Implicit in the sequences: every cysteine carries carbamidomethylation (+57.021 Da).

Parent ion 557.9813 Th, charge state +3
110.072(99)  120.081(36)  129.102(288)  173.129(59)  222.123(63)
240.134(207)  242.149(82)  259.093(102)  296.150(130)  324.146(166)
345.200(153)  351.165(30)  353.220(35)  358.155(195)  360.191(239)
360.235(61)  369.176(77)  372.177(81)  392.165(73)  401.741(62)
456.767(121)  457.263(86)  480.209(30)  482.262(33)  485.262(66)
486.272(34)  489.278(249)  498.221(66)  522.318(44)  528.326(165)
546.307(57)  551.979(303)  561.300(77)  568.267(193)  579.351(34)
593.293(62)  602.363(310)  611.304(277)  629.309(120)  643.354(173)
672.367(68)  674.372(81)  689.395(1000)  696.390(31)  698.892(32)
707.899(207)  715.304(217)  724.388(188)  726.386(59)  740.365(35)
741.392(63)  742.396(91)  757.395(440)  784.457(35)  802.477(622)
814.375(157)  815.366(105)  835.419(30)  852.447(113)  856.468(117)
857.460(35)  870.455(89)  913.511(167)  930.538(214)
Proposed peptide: EKEELLQLSIERGK
Estimated confidence: 0.99
PTMs: none; Theoretical neutral mass: 1670.9203 Da; Error: +1.1 ppm; Matched intensity: 63%; Protein match: Coiled-coil domain-containing protein 89 (CCDC89, Q8N998); Protein positions: 271-284; Protein's organism: Homo sapiens; Precursor neutral mass: 1670.922 Da; Order not shown by the fragments: E1-K2, E3-L5, R12-K14
Peak assignments: {"129.102": "y(1)-H2O", "240.134": "b(2)-H2O", "242.149": "int LQ", "259.093": "int EE", "345.200": "y(6)++", "360.235": "y(3)", "369.176": "b(3)-H2O", "372.177": "int EEL", "401.741": "y(7)++", "456.767": "y(8)-H2O++", "457.263": "y(8)-NH3++", "485.262": "int EELL", "489.278": "y(4)", "498.221": "b(4)-H2O", "522.318": "y(9)++", "551.979": "parent-H2O+++", "602.363": "y(5)", "611.304": "b(5)-H2O", "629.309": "b(5)", "672.367": "y(6)-NH3", "689.395": "y(6)", "698.892": "y(12)-H2O++", "707.899": "y(12)++", "724.388": "b(6)-H2O", "726.386": "b(12)-NH3++", "742.396": "b(6)", "802.477": "y(7)", "852.447": "b(7)-H2O", "870.455": "b(7)", "913.511": "y(8)-NH3", "930.538": "y(8)"}

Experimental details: The sample under study is from Homo sapiens. Digestion: trypsin. Which fragmentation method? HCD.